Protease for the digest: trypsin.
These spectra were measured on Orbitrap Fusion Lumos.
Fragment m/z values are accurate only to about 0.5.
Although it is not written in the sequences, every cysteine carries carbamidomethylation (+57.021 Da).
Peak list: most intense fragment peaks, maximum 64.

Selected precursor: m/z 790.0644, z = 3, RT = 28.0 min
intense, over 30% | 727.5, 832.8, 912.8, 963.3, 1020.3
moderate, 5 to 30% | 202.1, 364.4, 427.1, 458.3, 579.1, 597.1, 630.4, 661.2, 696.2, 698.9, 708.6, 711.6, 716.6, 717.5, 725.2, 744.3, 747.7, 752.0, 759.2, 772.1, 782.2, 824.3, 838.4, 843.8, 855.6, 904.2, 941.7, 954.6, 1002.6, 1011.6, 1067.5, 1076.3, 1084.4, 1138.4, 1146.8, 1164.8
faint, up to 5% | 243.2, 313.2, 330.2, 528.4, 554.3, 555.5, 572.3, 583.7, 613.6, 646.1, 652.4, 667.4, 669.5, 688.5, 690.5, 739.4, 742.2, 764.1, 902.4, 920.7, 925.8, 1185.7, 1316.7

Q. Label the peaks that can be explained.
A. 202.1 is b2, 313.2 is b3-NH3, 330.2 is b3, 364.4 is y7^2, 427.1 is b4-NH3, 458.3 is y4, 630.4 is y6, 661.2 is y12^2, 725.2 is y13^2, 727.5 is y7, 782.2 is y14^2, 832.8 is y15^2, 838.4 is y8-NH3, 855.6 is y8, 902.4 is b8-H2O, 912.8 is y16^2, 954.6 is y9, 963.3 is y17^2, 1020.3 is y18^2, 1067.5 is y10, 1084.4 is y19^2, 1146.8 is y11-H2O, 1164.8 is y11

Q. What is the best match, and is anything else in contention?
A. SNQNTCTNQRPIVQPGDVIAR
Confidence: 99%
Other possibilities: nothing close